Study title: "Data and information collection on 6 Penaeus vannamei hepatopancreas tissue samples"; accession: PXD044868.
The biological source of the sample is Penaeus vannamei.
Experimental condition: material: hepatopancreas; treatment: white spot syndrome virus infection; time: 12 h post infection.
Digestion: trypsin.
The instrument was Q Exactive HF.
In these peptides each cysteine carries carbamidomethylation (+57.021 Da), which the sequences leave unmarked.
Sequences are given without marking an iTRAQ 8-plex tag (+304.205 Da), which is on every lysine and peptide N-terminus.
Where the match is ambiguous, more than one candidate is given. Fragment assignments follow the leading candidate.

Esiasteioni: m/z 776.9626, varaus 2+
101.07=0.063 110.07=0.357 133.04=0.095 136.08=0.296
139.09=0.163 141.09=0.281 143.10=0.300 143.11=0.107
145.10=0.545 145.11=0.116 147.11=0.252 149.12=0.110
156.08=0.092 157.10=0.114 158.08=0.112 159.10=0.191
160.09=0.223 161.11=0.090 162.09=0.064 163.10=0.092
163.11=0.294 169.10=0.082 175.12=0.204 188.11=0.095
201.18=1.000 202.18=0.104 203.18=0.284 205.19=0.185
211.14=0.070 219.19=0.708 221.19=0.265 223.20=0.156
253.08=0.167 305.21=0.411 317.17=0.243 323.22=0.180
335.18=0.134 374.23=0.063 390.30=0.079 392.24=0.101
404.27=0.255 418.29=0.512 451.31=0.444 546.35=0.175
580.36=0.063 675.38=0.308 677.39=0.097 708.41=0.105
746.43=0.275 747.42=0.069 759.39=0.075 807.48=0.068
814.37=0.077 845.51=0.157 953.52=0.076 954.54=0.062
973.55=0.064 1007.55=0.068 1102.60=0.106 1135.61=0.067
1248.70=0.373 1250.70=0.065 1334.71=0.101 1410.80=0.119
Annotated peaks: 101.07 immonium Q | 305.21 cleaved tag | 390.30 a1+ | 418.29 b1+ | 451.31 y1+ | 546.35 b2+ | 580.36 y2+ | 675.38 b3+ | 708.41 y3+ | 746.43 b4+ | 807.48 y4+ | 845.51 b5+ | 973.55 b6+ | 1007.55 y6+ | 1102.60 b7+ | 1135.61 y7+
First choice: LQEAVQEK - 0.99
Chemical formula: C54[13C]14H117N17[15N]2O21
Calculated monoisotopic mass: 1551.9082 Da
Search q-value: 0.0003
Protein match: Putative ribosome-binding protein 1-like isoform X11 (C7M84_012482, A0A423UA04)
Residues: 570-577
Organism: Penaeus vannamei